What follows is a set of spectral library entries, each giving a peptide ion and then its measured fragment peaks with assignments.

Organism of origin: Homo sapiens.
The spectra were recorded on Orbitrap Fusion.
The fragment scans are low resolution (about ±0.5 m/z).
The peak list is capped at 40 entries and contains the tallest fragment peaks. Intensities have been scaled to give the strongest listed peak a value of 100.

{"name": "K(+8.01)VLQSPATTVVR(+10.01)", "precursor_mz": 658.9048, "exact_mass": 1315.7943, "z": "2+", "masses": [137.12, 185.12, 187.11, 190.17, 191.17, 201.04, 203.18, 208.14, 218.16, 219.12, 236.18, 242.15, 249.04, 267.04, 329.14, 331.19, 349.24, 411.29, 428.21, 640.44, 641.38, 650.03, 732.31, 753.38, 754.37, 822.42, 839.50, 840.42, 841.39, 843.38, 942.47, 950.47, 951.44, 968.52, 969.48, 1081.59, 1082.56, 1083.52, 1180.61, 1181.59], "heights": [87, 41, 13, 9, 9, 9, 16, 10, 19, 9, 12, 17, 11, 18, 8, 16, 10, 10, 16, 9, 12, 21, 10, 86, 26, 8, 9, 90, 36, 12, 8, 9, 11, 61, 32, 100, 66, 9, 28, 17], "ion": ["", "y1", "", "", "", "", "", "a2", "b2-H2O", "", "b2", "", "", "", "y6^2", "b3-H2O", "b3", "", "", "", "", "prec-H2O^2", "b7", "y7", "y7 isotope", "y8-H2O", "", "y8", "y8 isotope", "", "", "y9-H2O", "y9-NH3", "y9", "y9 isotope", "y10", "y10 isotope", "", "y11", "y11 isotope"]}
Probability correct: 99%